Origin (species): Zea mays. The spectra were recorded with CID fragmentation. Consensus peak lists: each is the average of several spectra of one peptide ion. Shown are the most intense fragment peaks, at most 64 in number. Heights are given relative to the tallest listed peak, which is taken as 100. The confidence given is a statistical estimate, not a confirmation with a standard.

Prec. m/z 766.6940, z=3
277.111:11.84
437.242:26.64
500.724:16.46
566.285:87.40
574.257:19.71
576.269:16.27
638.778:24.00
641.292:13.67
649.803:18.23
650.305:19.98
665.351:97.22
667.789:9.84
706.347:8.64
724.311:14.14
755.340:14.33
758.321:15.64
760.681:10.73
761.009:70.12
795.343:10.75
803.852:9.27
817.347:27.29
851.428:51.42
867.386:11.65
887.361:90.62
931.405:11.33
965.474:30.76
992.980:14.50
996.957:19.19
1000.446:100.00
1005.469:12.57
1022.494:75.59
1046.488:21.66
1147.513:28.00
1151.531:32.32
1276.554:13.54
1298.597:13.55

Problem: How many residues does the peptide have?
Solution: Residue count: 18.

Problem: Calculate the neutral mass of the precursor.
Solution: 2297.060 Da, the result of (m/z minus 1.00728) times 3.

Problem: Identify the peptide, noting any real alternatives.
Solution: LRDEDEELFEGNWVEYVR (prob. 0.99)

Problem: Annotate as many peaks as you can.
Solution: 437.242 y3, 566.285 y4, 665.351 y5, 851.428 y6, 965.474 y7, 1022.494 y8, 1151.531 y9, 576.269 y9++, 1298.597 y10, 649.803 y10++, 706.347 y11++, 758.321 b6, 887.361 b7, 1000.446 b8, 500.724 b8++, 1147.513 b9, 574.257 b9++, 1276.554 b10, 638.778 b10++, 724.311 b12++, 817.347 b13++, 931.405 b15++, 1005.469 y8-NH3, 641.292 y10-NH3++, 760.681 prec-H2O+++, 761.009 prec-NH3+++, 277.111 int(FE), 650.305 y10++ M+1

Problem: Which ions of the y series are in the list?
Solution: y3, y4, y5, y6, y7, y8, y9, y10 and y11.

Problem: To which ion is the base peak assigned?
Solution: Assignment for m/z 1000.446: b8, i.e. the first 8 residues (LRDEDEEL), charge 1+.